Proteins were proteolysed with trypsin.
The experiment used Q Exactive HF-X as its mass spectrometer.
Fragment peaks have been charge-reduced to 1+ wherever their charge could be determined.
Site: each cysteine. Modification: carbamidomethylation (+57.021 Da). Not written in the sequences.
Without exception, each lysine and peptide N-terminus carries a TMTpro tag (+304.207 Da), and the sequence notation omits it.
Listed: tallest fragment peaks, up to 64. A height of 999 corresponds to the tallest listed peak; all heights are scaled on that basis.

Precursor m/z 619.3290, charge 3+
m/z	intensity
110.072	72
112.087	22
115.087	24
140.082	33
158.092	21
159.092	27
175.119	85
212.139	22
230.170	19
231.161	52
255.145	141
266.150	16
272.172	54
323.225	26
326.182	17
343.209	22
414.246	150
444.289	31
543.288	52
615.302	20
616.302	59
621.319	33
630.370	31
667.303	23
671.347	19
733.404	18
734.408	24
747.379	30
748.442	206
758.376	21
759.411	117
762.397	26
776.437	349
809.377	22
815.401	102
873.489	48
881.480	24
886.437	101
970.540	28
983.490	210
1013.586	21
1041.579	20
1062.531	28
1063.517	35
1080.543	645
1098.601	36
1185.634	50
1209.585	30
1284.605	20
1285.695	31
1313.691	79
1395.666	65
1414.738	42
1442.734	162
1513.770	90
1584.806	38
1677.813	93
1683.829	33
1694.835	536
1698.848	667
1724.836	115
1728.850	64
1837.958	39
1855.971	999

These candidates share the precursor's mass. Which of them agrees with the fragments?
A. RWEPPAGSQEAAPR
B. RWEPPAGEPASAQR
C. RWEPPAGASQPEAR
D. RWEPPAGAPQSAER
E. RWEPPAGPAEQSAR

Choose A, RWEPPAGSQEAAPR. Series b and y, matched ions: 24 for A, 14 for B, 14 for C, 14 for D and 15 for E.

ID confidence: 99%
Fragment annotation:
  1855.97 prec
  1080.54 y11
  776.44 b3
  983.49 y10
  748.44 a3
  1442.73 b10
  414.25 y4
  255.15 y2-NH3
  759.41 b3-NH3
  815.40 y8
  886.44 y9
  1513.77 b11
  175.12 y1
  1313.69 b9
  1395.67 y13
  272.17 y2
  543.29 y5
  231.16 b1^2+
  1185.63 b8
  873.49 b4
  1414.74 a10
  1584.81 b12
  1098.60 b7
  1063.52 y11-NH3
  1285.70 a9
  630.37 b2-NH3
  1209.59 y12
  970.54 b5
  1062.53 y11-H2O
  159.09 imm W
  112.09 imm R-NH3
  343.21 y3
  758.38 y7
  158.09 y1-NH3
  1013.59 a6
  1041.58 b6
  671.35 y6
  326.18 y3-NH3
  266.15 int. PPA